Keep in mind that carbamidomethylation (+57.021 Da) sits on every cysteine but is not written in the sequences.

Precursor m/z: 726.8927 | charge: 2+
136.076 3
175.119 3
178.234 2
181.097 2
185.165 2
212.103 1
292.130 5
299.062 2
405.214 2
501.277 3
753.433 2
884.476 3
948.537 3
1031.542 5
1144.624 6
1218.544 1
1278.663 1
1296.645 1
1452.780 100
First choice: YQLFMLRPTQR
Conf.: 0.90
Elemental formula: C66H105N19O16S
Calculated mass: 1451.7707 Da
Intensity explained: 91%
Backbone bonds with an ion: 4 of 10
Ions assigned:
  136.076 immonium Y
  175.119 y1
  292.130 b2
  405.214 b3
  501.277 y4
  753.433 y6-NH3
  884.476 y7-NH3
  1031.542 b8-H2O
  1144.624 y9-NH3
  1278.663 b10
  1452.780 prec

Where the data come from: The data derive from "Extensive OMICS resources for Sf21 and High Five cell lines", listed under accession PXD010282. Species listed for the study: Spodoptera frugiperda and Trichoplusia ni. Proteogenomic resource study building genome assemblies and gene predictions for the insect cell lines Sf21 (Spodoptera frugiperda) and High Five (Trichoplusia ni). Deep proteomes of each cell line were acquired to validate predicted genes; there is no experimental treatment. Recorded for this sample: strain: High Five; material: cells; extract: tryptic peptides, high pH reversed-phase prefractionated; method: MaxQuant Andromeda peak list, HCD FTMS. Digestion of the proteins employed trypsin. Peaks come from MaxQuant's processed lists, in which most multiply charged fragments are given as 1+.